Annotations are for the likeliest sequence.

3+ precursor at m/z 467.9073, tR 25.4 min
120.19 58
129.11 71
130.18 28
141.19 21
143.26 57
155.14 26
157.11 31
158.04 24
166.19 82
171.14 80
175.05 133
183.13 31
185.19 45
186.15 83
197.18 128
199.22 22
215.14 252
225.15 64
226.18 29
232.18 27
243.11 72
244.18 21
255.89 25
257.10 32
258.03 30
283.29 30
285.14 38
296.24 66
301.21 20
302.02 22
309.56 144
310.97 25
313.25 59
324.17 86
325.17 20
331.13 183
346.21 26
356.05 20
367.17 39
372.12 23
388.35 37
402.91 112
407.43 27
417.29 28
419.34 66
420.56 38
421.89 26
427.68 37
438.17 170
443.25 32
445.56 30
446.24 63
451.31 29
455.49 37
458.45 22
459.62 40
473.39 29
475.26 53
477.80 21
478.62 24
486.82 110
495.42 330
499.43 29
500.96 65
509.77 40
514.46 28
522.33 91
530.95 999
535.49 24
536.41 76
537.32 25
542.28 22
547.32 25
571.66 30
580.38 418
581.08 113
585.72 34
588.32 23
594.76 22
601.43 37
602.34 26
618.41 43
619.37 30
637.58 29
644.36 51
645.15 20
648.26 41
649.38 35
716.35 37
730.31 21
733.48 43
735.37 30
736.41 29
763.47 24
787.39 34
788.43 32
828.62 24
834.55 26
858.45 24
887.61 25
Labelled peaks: 175.05 = y1 +R; 331.13 = y2 +R; 166.19 = y2 2+; 446.24 = y3 +D; 547.32 = y4 +T; 309.56 = y5 2+ +A; 402.91 = y7 2+ +AD; 438.17 = y8 2+ +A; 495.42 = y9 2+ +N; 530.95 = y10 2+ +A; 580.38 = y11 2+ +V; 243.11 = b2 +EL; 324.17 = b3-H2O; 215.14 = a2
Proposed peptides: {"ELVANAADATDRR": "99%"}
Modified residues: none | Chemical formula: C56H96N20O22 | Calculated mass: 1400.7008 Da | Precursor mass error: -0.5 ppm | Share of listed intensity explained: 48% | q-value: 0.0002 | Protein: Chaperone protein HtpG (htpG, A9W1H7) | Position in protein: 35-47 | Taxon: Methylorubrum extorquens

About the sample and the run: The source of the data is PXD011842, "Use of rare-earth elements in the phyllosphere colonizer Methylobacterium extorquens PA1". Biological source: Methylorubrum extorquens PA1. Recorded for this sample: strain: PA1; material: bacterial cells. The sample was digested using trypsin. Recorded with HCD fragmentation (instrument: Orbitrap Fusion). Fragment m/z values are accurate only to about 0.5.